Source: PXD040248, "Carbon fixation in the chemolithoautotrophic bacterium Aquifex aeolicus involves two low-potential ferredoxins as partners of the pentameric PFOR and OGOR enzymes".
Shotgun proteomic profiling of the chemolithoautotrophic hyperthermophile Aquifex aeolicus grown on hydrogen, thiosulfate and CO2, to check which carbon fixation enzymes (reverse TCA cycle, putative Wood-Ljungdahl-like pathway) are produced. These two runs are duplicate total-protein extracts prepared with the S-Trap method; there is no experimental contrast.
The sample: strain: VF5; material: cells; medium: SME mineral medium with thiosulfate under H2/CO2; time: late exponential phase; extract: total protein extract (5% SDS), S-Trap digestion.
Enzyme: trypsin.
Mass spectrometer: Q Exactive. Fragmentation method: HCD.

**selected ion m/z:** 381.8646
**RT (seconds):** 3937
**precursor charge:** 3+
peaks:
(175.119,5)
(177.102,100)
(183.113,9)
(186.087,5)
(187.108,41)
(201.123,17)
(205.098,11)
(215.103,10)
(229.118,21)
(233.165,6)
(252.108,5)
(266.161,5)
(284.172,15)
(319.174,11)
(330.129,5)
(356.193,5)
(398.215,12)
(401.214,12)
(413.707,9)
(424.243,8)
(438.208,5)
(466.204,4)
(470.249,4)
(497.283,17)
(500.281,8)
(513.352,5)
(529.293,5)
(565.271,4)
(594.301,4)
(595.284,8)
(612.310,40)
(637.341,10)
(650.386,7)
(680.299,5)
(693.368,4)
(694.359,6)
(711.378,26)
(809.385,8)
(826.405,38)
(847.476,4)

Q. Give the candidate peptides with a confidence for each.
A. GFIDVDVNHK
Confidence: very high, 99%

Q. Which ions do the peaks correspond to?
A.
| m/z | ion |
|---|---|
| 177.102 | a(2) |
| 187.108 | internal DV-CO |
| 201.123 | internal ID-CO |
| 205.098 | b(2) |
| 215.103 | internal DV |
| 229.118 | internal ID |
| 252.108 | internal NH |
| 266.161 | y(2)-H2O |
| 284.172 | y(2) |
| 330.129 | internal DVD |
| 356.193 | y(6)++ |
| 398.215 | y(3) |
| 413.707 | y(7)++ |
| 466.204 | internal DVNH |
| 470.249 | y(8)++ |
| 497.283 | y(4) |
| 594.301 | y(5)-H2O |
| 595.284 | y(5)-NH3 |
| 612.310 | y(5) |
| 693.368 | y(6)-H2O |
| 694.359 | y(6)-NH3 |
| 711.378 | y(6) |
| 809.385 | y(7)-NH3 |
| 826.405 | y(7) |

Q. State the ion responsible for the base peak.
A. It is a(2) at m/z 177.102: the first 2 residues (GF), charge 1+, minus CO.